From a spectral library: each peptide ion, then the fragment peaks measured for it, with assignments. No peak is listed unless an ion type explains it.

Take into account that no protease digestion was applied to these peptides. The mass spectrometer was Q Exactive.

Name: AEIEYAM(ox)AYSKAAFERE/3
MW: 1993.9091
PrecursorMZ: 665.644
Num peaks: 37
173.092 86 a2
201.087 100 b2
207.113 8 YA-CO internal
215.139 36 EI-CO internal
219.080 7 AM(ox) internal
235.108 12 YA internal
243.134 38 EI internal
265.119 13 EY-CO internal
290.117 8 AM(ox)A internal
293.113 7 EY internal
304.163 13 y2
314.171 17 b3
379.199 5 YSK internal
382.144 17 YAM(ox) internal
433.204 6 y3
453.182 7 YAM(ox)A internal
550.776 5 y9^2
580.274 29 y4
586.290 5 y10^2
651.311 43 y5
659.807 24 y11^2
663.328 24 y12-CH4SO^2
695.327 24 y12^2
722.348 71 y6
744.859 33 y13-CH4SO^2
767.851 6 y13-H2O^2
776.860 45 y13^2
809.380 29 y14-CH4SO^2
832.376 14 y14-H2O^2
841.381 27 y14^2
850.443 33 y7
865.924 20 y15-CH4SO^2
897.922 17 y15^2
937.475 82 y8
1100.539 62 y9
1171.578 49 y10
1254.614 14 y11-CH4SO
How sure: 99%

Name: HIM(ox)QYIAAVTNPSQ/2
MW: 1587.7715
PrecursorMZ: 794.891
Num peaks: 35
147.077 34 y1
157.097 14 PS-CO internal
167.082 4 PS-H2O internal
173.129 15 VT-CO internal
183.113 4 VT-H2O internal
185.092 23 PS internal
201.124 16 VT internal
212.104 6 NP internal
216.098 12 y2-H2O
223.155 6 a2
234.109 21 y2
251.150 5 b2
313.151 16 y3-H2O
331.161 100 y3
427.194 5 y4-H2O
437.218 11 b7^2
445.206 7 y4
472.737 4 b8^2
526.245 5 b4
552.250 4 IM(ox)QY internal
661.313 6 a5
689.306 19 b5
774.400 6 a6
802.396 21 b6
873.431 28 b7
880.470 14 b8-CH4SO
916.471 4 a8
944.465 42 b8
979.535 6 b9-CH4SO
1015.539 5 a9
1043.533 28 b9
1126.571 6 b10-H2O
1194.627 6 b11-CH4SO
1258.630 15 b11
1338.652 6 y12
How sure: 99%

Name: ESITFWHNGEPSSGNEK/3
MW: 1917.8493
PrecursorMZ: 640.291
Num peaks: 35
159.092 18 imm(W)
189.087 8 a2
197.129 7 IT-H2O internal
199.072 14 b2-H2O
199.108 8 EP-CO internal
215.139 7 IT internal
217.082 11 b2
227.102 10 EP internal
252.109 9 HN internal
258.146 7 y2-H2O
296.151 6 WH-CO internal
312.156 8 b3-H2O
324.145 23 WH internal
359.673 27 y7^2
413.203 23 b4-H2O
438.171 12 HNGE internal
447.221 11 y4
471.216 7 FWH internal
534.252 21 y5
569.742 6 y11-NH3^2
578.256 30 y11^2
621.285 28 y6
662.782 10 y12-NH3^2
671.297 15 y12^2
700.327 9 y7-H2O
718.338 100 y7
744.830 8 y13^2
786.843 6 y14-NH3^2
795.352 19 y14^2
904.401 16 y9
1001.425 5 y10-NH3
1018.445 22 y10
1054.480 6 b9-H2O
1155.508 12 y11
1183.516 7 b10-H2O
How sure: 99%

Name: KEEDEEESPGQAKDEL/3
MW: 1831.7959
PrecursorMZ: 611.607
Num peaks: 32
155.082 8 PG internal
185.093 6 b3-H2O^2
199.071 6 ES-H2O internal
200.139 20 AK internal
217.082 6 ES internal
240.135 7 b2-H2O
241.083 6 EE-H2O internal
243.134 10 y2-H2O
245.077 17 ED internal
257.125 4 GQA internal
259.092 8 EE internal
283.141 36 PGQ internal
354.177 9 PGQA internal
387.188 6 b3
429.223 100 y8^2
482.273 10 PGQAK internal
502.214 22 b4
503.161 6 EEDE internal
504.267 25 y4
575.304 38 y5
631.258 19 b5
686.333 7 y6-NH3
742.292 15 b6-H2O
760.381 46 y7
839.424 8 y8-H2O
857.436 67 y8
861.345 10 a7
871.333 9 b7-H2O
889.343 52 b7
944.468 8 y9
958.362 37 b8-H2O
976.373 41 b8
How sure: 99%